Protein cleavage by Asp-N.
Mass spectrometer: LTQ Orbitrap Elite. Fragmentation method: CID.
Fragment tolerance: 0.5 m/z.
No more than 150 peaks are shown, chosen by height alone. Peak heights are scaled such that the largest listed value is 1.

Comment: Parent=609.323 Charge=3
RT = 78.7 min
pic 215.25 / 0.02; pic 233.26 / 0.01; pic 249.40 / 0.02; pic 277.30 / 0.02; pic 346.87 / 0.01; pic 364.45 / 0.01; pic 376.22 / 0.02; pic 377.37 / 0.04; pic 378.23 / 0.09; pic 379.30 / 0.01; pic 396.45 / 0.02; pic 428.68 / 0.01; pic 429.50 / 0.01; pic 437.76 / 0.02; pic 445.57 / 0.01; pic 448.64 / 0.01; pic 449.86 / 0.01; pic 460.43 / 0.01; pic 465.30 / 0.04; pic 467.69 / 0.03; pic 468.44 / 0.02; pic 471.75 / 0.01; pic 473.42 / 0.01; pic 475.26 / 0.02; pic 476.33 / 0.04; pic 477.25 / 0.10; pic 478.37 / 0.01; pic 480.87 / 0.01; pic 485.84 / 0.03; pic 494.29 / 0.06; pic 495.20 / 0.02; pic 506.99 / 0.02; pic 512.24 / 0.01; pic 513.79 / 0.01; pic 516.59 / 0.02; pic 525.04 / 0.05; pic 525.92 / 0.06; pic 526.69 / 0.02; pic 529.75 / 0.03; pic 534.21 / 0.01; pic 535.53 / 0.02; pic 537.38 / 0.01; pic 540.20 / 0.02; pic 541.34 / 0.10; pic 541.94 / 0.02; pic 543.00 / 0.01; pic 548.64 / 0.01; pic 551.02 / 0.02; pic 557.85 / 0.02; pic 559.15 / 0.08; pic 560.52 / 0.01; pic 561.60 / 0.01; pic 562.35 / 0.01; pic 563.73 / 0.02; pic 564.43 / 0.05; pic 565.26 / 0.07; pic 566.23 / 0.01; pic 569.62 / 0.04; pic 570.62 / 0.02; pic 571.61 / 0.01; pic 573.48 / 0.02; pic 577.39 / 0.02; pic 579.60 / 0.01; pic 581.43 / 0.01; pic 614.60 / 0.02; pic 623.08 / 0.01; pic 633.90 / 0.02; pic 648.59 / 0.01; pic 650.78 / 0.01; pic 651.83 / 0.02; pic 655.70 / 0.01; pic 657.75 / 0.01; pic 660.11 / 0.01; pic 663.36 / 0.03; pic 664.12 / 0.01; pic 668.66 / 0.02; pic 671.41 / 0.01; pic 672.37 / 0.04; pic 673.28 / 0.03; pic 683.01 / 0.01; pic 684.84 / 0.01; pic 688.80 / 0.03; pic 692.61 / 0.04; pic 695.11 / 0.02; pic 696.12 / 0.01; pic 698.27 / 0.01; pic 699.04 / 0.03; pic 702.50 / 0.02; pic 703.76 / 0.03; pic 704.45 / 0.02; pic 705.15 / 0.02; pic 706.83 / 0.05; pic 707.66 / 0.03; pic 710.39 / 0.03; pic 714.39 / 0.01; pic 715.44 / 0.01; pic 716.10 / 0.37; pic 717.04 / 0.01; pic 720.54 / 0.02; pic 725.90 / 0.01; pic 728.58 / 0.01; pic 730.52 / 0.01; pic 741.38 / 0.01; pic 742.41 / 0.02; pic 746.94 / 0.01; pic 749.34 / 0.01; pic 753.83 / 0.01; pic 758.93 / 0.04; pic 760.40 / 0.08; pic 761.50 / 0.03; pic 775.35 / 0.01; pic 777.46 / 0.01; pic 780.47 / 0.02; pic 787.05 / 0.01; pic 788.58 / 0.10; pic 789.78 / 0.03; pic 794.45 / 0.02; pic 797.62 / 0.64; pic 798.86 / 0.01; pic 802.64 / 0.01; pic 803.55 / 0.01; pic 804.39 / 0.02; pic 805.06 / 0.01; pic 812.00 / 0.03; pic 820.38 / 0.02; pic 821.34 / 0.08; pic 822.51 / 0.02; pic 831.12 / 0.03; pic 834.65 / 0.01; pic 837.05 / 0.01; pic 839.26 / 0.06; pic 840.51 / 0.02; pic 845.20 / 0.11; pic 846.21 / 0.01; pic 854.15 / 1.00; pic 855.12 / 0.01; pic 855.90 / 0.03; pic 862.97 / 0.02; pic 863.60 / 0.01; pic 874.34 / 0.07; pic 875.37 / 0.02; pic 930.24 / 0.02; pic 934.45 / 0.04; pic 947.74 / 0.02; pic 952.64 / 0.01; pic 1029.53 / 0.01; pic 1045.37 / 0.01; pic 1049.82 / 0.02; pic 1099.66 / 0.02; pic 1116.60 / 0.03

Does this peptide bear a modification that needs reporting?
No, nothing to report.

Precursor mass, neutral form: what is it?
Taking the proton mass 1.00728 off the m/z and then multiplying by 3 gives 1824.947 Da.

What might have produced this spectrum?
1. DASKASSLNLEKVSYLT (0.99)

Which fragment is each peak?
854.15 b16^2+
797.62 b15^2+
716.10 b14^2+
845.20 b16-H2O^2+
788.58 b15-H2O^2+
477.25 y8^2+
541.34 y15-H2O^3+
378.23 y3-H2O
760.40 b8
821.34 y7-H2O
874.34 b9
839.26 y7
494.29 b10^2+
672.37 b13^2+
855.90 y16^2+
710.39 y6
1116.60 b11
761.50 b8 M+1
437.76 b9^2+
875.37 b9 M+1
822.51 y7-H2O M+1
379.30 y3-H2O M+1

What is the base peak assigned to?
m/z 854.15 = b16^2+; the first 16 residues (DASKASSLNLEKVSYL), charge 2+.

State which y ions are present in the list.
y6, y7, y8 and y16.

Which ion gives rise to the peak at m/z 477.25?
m/z 477.25 is labelled y8^2+, which refers to the last 8 residues (LEKVSYLT), charge 2+.